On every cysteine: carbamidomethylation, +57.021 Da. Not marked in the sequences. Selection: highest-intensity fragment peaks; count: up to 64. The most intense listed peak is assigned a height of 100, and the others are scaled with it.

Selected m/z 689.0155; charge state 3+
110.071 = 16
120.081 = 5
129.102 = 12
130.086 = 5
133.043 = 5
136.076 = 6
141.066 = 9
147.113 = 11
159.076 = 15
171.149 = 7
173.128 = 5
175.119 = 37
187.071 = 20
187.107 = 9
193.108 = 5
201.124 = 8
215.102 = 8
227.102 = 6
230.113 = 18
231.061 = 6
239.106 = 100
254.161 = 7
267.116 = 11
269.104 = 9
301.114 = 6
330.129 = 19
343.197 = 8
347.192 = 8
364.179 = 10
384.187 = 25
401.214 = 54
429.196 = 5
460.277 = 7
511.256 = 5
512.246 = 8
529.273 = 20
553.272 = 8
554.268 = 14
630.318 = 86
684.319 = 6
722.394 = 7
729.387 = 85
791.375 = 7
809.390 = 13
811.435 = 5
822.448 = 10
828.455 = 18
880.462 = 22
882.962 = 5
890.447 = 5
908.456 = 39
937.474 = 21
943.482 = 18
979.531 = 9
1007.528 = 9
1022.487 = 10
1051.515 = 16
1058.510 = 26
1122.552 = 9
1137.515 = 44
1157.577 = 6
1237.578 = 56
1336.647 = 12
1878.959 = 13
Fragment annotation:
ion	m/z
y1 +R	175.119
y3 +PE	401.214
y4 +Q	529.273
y5 +T	630.318
y6 +V	729.387
y7 +V	828.455
y8 +D	943.482
y9 +D	1058.510
y10 +V	1157.577
y16²⁺	882.962
y17 +N	1878.959
b2 +GE	187.071
b3 +N	301.114
b5 +PR	554.268
b8 +PGT	809.390
b9 +V	908.456
b10 +V	1007.528
b11 +D	1122.552
b12 +D	1237.578
b13 +V	1336.647
y3-NH3	384.187
y4-NH3	512.246
y7-NH3	811.435
b8-H2O	791.375
b9-H2O	890.447
b11-NH3²⁺	553.272
a2	159.076
a9	880.462
a10	979.531
internal TV-CO	173.128
internal VD-CO	187.107
internal TV	201.124
internal VD	215.102
internal PE	227.102
internal TQ	230.113
internal DD	231.061
internal PR	254.161
internal VDD	330.129
internal VVDD	429.196
Possible identities:
  GENPRPGTVVDDVVTQPER | high
Formula: C86H141N27O32 | Intensity explained: 68% | Cleavages seen: 13 of 18 | Protein match: Piwi-like protein Siwi (LOC118265711, A0A2H1VJ96) | Location: 786-804 | Measured neutral mass: 2064.025 Da

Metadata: Organisms in this study: Spodoptera frugiperda and Trichoplusia ni. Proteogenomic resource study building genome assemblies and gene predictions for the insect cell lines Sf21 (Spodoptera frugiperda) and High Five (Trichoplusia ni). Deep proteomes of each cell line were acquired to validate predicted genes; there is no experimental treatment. Experimental condition: strain: Sf21; material: cells; extract: tryptic peptides, high pH reversed-phase prefractionated; method: MaxQuant Andromeda peak list, HCD FTMS. For digestion, trypsin was used. The software merged each recognised isotope cluster into one peak at charge 1.